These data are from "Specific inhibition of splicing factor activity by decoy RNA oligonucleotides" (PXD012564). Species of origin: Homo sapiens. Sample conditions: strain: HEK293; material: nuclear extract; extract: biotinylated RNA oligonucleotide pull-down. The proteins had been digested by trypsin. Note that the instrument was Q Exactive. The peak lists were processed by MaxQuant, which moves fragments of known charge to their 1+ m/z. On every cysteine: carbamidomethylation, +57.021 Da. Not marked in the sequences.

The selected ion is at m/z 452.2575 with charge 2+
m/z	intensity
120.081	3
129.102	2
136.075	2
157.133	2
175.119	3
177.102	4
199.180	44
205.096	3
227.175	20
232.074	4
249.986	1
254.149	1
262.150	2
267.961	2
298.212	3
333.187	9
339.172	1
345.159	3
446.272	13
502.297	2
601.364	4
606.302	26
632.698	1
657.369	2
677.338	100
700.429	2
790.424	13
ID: LLACIASR
How sure: 90%
Calculated monoisotopic mass: 902.5008 Da; Matched intensity: 89%; Cleavages seen: 7 of 7; Measured neutral mass: 902.500 Da
Peak assignments: 175.119 (y1); 262.150 (y2); 333.187 (y3); 446.272 (y4); 606.302 (y5); 677.338 (y6); 339.172 (y6++); 790.424 (y7); 227.175 (b2); 298.212 (b3); 199.180 (a2); 232.074 (int AC); 345.159 (int LAC)